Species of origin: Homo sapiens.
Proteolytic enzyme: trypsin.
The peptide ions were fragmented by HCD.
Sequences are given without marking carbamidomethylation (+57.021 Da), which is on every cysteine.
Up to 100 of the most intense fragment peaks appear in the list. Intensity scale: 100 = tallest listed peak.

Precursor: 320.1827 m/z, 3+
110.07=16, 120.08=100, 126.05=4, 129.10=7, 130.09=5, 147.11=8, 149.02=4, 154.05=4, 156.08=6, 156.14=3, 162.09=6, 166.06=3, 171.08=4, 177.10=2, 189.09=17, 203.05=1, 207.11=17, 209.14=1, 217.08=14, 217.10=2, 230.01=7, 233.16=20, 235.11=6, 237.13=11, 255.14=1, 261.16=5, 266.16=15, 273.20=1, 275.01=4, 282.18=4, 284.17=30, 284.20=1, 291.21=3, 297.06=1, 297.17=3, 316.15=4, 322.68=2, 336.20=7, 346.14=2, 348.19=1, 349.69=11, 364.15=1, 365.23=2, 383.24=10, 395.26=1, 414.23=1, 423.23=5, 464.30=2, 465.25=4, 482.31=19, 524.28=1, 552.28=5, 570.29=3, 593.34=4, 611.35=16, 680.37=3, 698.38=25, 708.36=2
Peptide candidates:
* LFSEVVHK (confidence 99%)
PTMs: none
Monoisotopic mass: 957.5284 Da
Precursor error: -2.2 ppm
Share of listed intensity explained: 84%
Source protein: Centromere-associated protein E (CENPE, Q02224)
Residues: 780-787
Protein's organism: Homo sapiens
Residues the ladder does not order: none
Annotated peaks: 110.07 [imm(H)], 120.08 [imm(F)], 129.10 [y1-H2O], 130.09 [y1-NH3], 147.11 [y1], 189.09 [int. SE-CO], 207.11 [int. FS-CO], 209.14 [int. VH-CO], 217.08 [int. SE], 217.10 [int. FS-H2O], 233.16 [a2], 235.11 [int. FS], 237.13 [int. VH], 261.16 [b2], 266.16 [y2-H2O], 284.17 [y2], 297.17 [y5-H2O²⁺], 316.15 [int. SEV], 336.20 [int. VVH], 346.14 [int. FSE-H2O], 348.19 [b3], 349.69 [y6²⁺], 364.15 [int. FSE], 365.23 [y3-H2O], 383.24 [y3], 414.23 [y7-H2O²⁺], 423.23 [y7²⁺], 464.30 [y4-H2O], 465.25 [int. EVVH], 482.31 [y4], 593.34 [y5-H2O], 611.35 [y5], 680.37 [y6-H2O], 698.38 [y6]